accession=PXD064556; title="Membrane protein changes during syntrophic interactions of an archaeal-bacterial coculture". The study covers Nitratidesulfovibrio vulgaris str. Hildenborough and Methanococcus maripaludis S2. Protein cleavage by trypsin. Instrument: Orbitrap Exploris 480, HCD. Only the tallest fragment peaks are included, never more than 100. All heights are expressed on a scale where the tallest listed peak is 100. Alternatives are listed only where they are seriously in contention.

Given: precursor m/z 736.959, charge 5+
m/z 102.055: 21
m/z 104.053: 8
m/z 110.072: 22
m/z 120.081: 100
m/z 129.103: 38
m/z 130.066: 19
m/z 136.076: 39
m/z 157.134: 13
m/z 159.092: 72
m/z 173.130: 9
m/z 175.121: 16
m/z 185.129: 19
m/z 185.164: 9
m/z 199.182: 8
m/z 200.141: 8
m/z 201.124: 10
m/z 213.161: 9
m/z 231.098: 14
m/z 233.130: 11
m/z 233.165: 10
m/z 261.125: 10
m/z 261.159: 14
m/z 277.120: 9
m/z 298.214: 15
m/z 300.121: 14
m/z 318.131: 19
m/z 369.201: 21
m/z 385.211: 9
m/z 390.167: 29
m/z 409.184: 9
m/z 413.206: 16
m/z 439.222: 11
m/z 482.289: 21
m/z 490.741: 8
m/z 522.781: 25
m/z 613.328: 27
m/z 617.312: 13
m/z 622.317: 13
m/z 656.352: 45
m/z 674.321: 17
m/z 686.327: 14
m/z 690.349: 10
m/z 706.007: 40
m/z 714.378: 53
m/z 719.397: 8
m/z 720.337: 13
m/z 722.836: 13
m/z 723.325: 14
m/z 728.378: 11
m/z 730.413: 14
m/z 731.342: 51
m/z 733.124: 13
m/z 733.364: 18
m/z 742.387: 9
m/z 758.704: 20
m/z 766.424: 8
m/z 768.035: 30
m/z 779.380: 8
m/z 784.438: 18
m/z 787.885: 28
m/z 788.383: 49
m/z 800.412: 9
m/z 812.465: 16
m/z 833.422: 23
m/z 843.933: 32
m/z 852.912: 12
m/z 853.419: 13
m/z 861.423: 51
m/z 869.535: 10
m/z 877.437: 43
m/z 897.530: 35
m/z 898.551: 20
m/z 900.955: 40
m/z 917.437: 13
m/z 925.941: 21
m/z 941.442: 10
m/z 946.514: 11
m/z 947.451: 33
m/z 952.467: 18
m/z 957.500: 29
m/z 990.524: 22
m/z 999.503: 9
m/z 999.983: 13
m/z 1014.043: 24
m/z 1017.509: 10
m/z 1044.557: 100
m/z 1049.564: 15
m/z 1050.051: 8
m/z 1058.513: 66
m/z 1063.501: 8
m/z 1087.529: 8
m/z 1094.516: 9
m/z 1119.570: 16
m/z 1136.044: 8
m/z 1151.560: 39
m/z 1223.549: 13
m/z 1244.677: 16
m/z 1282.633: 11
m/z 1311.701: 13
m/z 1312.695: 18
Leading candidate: AAEHPHISHVYYRPSSAPDWPYELYTMIHGR (highly likely, 90%)
Modified residues: none | Calculated mass: 3679.7419 Da | Organism: Nitratidesulfovibrio vulgaris | Observed mass: 3679.759 Da | Stretches of unproven order: A1-H4, P5-H9, V10-A17, P18-D19, H29-G30
Fragment annotation: E immonium = 102.055, M immonium = 104.053, H immonium = 110.072, Y immonium = 136.076, W immonium = 159.092, y1 = 175.121, y4-NH3^2+ = 233.130, y3 = 369.201, internal-PYE = 390.167, b4 = 409.184, b8-H2O^2+ = 413.206, y7^2+ = 439.222, y4 = 482.289, b9^2+ = 490.741, y5 = 613.328, y11^2+ = 690.349, b19^3+ = 706.007, y6 = 714.378, prec-H2O^5+ = 733.364, b20^3+ = 768.035, y7 = 877.437, b17^2+ = 952.467, y8 = 990.524, b19^2+ = 1058.513, y9 = 1119.570, b20^2+ = 1151.560, y10 = 1282.633